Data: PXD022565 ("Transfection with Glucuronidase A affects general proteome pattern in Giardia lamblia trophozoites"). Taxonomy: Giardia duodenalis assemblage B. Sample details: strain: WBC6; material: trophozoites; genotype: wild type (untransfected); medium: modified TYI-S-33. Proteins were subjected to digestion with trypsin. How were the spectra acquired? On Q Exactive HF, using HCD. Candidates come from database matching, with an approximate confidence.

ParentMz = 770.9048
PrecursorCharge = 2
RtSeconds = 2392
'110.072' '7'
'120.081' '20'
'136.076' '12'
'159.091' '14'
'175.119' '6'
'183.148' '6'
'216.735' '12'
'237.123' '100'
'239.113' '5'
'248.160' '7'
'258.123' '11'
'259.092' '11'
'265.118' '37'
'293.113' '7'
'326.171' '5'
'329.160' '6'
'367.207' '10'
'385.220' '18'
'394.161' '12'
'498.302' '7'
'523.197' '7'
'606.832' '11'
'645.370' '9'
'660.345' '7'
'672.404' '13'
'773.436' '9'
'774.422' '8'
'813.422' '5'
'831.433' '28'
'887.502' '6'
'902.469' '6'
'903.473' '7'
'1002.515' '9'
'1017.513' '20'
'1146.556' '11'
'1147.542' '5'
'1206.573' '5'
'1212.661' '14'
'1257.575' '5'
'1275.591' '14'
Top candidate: WAAPLDNTPITVSR
Assignment confidence: fairly high, 90%
Runners-up: none
Precursor error: -6.2 ppm | Intensity explained: 16% | Measured neutral mass: 1539.795 Da
Matched peaks: immonium W 159.091, y1 175.119, b2 258.123, b3 329.160, y11²⁺ 606.832, y6 672.404, y9 1002.515, y11 1212.661